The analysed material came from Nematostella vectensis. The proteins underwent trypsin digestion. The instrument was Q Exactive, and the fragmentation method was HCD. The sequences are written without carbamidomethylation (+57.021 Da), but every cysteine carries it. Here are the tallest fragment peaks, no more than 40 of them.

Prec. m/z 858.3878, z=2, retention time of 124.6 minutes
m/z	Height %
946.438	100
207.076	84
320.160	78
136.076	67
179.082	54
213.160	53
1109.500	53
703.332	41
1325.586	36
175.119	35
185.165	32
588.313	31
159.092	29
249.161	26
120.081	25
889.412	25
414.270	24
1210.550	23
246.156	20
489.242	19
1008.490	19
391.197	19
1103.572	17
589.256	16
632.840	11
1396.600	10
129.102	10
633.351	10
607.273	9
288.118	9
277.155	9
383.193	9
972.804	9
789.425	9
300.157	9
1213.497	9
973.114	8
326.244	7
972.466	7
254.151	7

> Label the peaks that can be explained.
175.119 y1; 246.156 y2; 489.242 y4; 588.313 y5; 703.332 y6; 889.412 y7; 946.438 y8; 1109.500 y9; 1210.550 y10; 1325.586 y11; 207.076 b1; 320.160 b2; 391.197 b3; 607.273 b5; 589.256 b5-18; 179.082 a1; 288.118 int(ADT); 300.157 int(LAD); 136.076 Imm-Y; 159.092 Imm-W

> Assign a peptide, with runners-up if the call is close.
(+43.01)-YLADTYGWDVNEAR
ID confidence: very likely

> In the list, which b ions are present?
b1, b2, b3 and b5.

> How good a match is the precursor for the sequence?
Using the theoretical m/z of 858.3866, one obtains an error of +1.4 ppm.

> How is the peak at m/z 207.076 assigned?
The annotation at m/z 207.076 is b1, which stands for the first residue (Y), charge 1+.